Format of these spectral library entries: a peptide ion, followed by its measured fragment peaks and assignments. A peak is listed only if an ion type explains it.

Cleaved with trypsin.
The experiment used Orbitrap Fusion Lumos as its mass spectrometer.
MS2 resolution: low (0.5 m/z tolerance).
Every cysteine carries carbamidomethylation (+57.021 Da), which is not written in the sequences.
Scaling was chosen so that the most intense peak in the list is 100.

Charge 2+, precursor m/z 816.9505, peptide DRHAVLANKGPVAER
175.22;8 [y1]
255.11;6 [b2-NH3]
272.22;5 [b2]
463.29;4 [b4-NH3]
562.40;4 [b5-NH3]
628.35;7 [y6]
681.76;5 [y13²⁺]
750.76;13 [y14-H2O²⁺]
759.52;100 [y14²⁺]
763.38;5 [b7]
941.64;6 [y9]
1005.64;7 [b9]
1054.69;10 [y10]
1153.72;9 [y11]
1224.85;9 [y12]
1344.75;4 [y13-NH3]
1361.85;36 [y13]
1458.92;19 [b14]
Confidence: 0.99

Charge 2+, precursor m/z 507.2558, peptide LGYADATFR
157.12;2 [y1-H2O]
171.12;7 [b2]
175.17;2 [y1]
334.16;9 [b3]
423.29;8 [y3]
494.32;22 [y4]
495.32;3 [y4 isotope]
609.32;59 [y5]
610.34;10 [y5 isotope]
662.39;2 [y6-H2O]
680.37;76 [y6]
681.30;18 [y6 isotope]
843.42;40 [y7]
844.45;13 [y7 isotope]
900.47;100 [y8]
901.40;36 [y8 isotope]
Confidence: 0.99

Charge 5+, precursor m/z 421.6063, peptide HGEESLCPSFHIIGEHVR
324.21;16 [b3]
411.25;16 [y3]
431.27;34 [y11³⁺]
453.23;20 [b4]
480.98;25 [y8²⁺]
512.20;16 [a5]
540.23;64 [b5 or y4]
554.39;15 [y9²⁺]
597.42;100 [y5]
598.30;12 [y5 isotope]
611.26;22 [b16³⁺]
635.31;25 [b6-H2O]
646.54;19 [y11²⁺]
653.29;28 [b6]
710.42;89 [y6]
823.50;39 [y7]
Confidence: 0.99

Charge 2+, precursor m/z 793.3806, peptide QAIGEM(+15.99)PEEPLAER
200.19;6 [b2]
313.30;7 [b3]
482.31;6 [b5-NH3]
544.50;6 [y9²⁺]
568.37;5 [y5-NH3]
585.42;20 [y5]
628.36;5 [b6-H2O]
693.81;10 [y12²⁺]
714.44;9 [y6]
784.62;57 [parent-H2O²⁺]
843.48;5 [y7]
940.54;100 [y8]
1069.60;5 [y9-H2O]
1070.62;12 [y9-NH3 or a10]
1087.55;21 [y9]
1216.60;7 [y10]
1273.59;37 [y11]
1386.66;7 [y12]
Confidence: 0.99

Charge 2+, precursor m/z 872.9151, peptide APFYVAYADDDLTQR
169.13;5 [b2]
175.16;1 [y1]
298.22;2 [b3-H2O]
316.25;10 [b3]
387.30;2 [y3-NH3]
404.32;2 [y3]
451.31;11 [a4]
479.30;15 [b4]
517.39;12 [y4]
550.35;11 [a5]
578.40;10 [b5]
621.42;2 [a6]
632.44;12 [y5]
649.41;4 [b6]
747.46;13 [y6]
812.46;2 [b7]
862.45;13 [y7]
933.51;30 [y8]
1078.60;2 [y9-H2O]
1096.59;53 [y9]
1149.58;3 [y10-H2O]
1167.58;100 [y10]
1266.65;53 [y11]
1429.70;31 [y12]
1576.74;21 [y13]
Confidence: 0.99